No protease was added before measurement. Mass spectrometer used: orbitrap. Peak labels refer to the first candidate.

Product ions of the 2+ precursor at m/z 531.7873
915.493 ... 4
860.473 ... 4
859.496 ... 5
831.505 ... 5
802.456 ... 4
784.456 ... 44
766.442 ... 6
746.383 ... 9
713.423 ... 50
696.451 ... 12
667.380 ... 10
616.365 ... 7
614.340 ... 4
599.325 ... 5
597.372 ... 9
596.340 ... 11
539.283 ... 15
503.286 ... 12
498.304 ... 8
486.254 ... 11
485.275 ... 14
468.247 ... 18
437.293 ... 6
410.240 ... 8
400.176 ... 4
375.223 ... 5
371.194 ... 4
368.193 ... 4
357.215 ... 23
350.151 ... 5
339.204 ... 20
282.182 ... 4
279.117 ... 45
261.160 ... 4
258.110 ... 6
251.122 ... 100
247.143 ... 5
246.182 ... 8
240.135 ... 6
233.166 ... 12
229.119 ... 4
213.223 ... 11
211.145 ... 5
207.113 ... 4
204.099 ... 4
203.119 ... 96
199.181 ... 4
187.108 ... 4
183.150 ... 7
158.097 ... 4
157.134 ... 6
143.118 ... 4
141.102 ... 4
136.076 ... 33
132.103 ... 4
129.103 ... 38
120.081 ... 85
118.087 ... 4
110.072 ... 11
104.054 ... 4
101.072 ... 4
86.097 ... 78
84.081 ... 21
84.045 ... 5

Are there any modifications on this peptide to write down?
None.

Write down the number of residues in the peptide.
Number of residues: 9.

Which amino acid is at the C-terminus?
Residue: valine (V).

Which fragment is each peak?
118.09 (y(1)) | 246.18 (y(2)) | 375.22 (y(3)) | 503.29 (y(4)) | 616.37 (y(5)) | 713.42 (y(6)) | 357.22 (y(6)++) | 784.46 (y(7)) | 915.49 (y(8)) | 279.12 (b(2)) | 350.15 (b(3)) | 485.28 (y(4)-H2O) | 486.25 (y(4)-NH3) | 766.44 (y(7)-H2O) | 251.12 (a(2)) | 183.15 (int PL-CO) | 211.15 (int PL) | 258.11 (int QE) | 282.18 (int APL) | 339.20 (int PLQ) | 371.19 (int LQE) | 410.24 (int APLQ) | 468.25 (int PLQE) | 596.34 (int PLQEK) | 84.05 (immonium E-H2O) | 84.08 (immonium K-NH3) | 86.10 (immonium L/I) | 101.07 (immonium Q) | 104.05 (immonium M) | 120.08 (immonium F)

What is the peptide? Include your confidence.
FMAPLQEKV
Confidence: 99%

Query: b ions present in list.
b2 and b3.

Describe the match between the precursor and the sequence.
The calculated m/z comes out at 531.7863, for an error of +2.0 ppm.

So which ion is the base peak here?
The ion a(2) accounts for m/z 251.122: the first 2 residues (FM), charge 1+, minus CO.